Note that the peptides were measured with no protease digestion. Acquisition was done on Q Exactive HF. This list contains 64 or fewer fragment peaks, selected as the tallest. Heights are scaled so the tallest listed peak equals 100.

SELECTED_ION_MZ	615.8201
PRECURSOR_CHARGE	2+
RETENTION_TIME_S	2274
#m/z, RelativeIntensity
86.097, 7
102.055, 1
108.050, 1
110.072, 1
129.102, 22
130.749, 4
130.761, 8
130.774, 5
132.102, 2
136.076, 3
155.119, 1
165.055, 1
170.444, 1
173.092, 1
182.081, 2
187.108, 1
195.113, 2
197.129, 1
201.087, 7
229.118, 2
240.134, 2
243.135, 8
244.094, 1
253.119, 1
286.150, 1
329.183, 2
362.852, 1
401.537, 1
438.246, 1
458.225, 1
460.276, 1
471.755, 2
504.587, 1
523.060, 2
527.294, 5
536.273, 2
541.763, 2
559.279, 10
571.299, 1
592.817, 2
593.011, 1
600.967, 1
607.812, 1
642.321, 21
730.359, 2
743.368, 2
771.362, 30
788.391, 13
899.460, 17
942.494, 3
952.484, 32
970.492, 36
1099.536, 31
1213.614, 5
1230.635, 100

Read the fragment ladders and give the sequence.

The precursor is at m/z 615.8201, its charge is 2+, and its neutral mass is 1229.626 Da.

Reading the b ions from the N-terminus, with a proton (1.007) as the start:
b2 286.150: +285.143 = perhaps E + R, or V + W (order unknown)
b4 527.294: +241.144 = perhaps L/I + Q (order unknown)
b5 642.321: +115.027 = D
b6 771.362: +129.041 = E
b7 899.460: +128.098 = K
b8 970.492: +71.032 = A
b9 1099.536: +129.044 = E
Interval from the last b ion to the full peptide (MH+ less H2O): 113.09 = L/I

Combined: [285.143][241.144]DEKAEL. These steps give only the mass of each gap. Mass does not tell L from I, so L stands for either.

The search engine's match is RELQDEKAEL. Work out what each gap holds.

- RE: calculated 285.144, observed 285.143
- LQ: calculated 241.143, observed 241.144
Its calculated mass is 1229.625 Da, and the precursor gives 1229.626.

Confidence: 99%
Matched peaks: 86.097 [immonium L/I]; 102.055 [immonium E]; 132.102 [y1]; 173.092 [int AE-CO]; 201.087 [int AE]; 243.135 [y2-H2O]; 244.094 [int QD]; 286.150 [b2]; 329.183 [int EKA]; 458.225 [int EKAE]; 460.276 [y4]; 527.294 [b4]; 541.763 [b9-NH3++]; 642.321 [b5]; 743.368 [a6]; 771.362 [b6]; 899.460 [b7]; 942.494 [a8]; 952.484 [b8-H2O]; 970.492 [b8]; 1099.536 [b9]; 1230.635 [precursor]